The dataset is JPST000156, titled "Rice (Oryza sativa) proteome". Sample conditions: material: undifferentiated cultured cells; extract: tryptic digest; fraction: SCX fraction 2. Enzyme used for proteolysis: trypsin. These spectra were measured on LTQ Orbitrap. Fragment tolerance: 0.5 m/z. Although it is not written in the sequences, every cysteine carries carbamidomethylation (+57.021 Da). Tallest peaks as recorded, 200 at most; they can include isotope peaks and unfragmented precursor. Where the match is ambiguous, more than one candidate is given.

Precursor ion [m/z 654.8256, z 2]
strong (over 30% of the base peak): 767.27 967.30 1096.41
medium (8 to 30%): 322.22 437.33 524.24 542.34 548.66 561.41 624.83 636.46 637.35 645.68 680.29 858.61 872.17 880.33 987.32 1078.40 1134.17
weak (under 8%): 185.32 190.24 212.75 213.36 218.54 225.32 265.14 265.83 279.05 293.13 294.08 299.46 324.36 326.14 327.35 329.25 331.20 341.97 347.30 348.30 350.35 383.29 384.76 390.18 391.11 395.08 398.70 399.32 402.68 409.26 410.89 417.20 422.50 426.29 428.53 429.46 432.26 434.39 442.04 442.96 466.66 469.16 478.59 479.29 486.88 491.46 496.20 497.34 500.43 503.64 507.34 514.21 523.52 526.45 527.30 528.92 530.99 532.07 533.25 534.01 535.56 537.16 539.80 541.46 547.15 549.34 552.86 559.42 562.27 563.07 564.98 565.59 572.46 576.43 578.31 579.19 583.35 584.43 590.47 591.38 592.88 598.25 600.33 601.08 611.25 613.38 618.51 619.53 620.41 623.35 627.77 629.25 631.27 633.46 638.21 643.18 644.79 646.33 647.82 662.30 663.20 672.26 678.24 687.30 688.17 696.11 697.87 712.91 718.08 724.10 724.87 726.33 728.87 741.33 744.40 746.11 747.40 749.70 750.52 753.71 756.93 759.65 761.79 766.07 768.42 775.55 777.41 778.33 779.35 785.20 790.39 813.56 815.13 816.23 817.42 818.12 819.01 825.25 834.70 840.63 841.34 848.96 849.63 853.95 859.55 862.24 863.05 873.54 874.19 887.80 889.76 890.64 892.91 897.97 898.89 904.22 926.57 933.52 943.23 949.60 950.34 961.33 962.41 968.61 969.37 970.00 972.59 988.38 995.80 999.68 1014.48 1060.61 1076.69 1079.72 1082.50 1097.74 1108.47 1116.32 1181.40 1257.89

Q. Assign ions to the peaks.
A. 322.22 y2; 437.33 y3; 524.24 b5-H2O; 542.34 b5; 547.15 y4-H2O; 548.66 y9^2; 611.25 b6-H2O; 629.25 b6; 645.68 precursor-H2O^2; 680.29 y5; 744.40 b7; 767.27 y6; 768.42 y6 iso1; 872.17 b8; 880.33 y7; 967.30 y8; 969.37 b9-H2O; 987.32 b9; 988.38 b9 iso1; 1078.40 y9-H2O; 1096.41 y9

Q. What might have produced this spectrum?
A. {"LVESLSDQDFR": "confident"}

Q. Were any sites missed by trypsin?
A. None present.

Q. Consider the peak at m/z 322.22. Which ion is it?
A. m/z: 322.22 | Ion: y2 | Description: the last 2 residues (FR), charge 1+

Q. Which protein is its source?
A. Probable aldo-keto reductase 2 (Os04g0338000, Q7XT99), residues 226 to 236.

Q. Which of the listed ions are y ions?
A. y2, y3, y5, y6, y7, y8 and y9.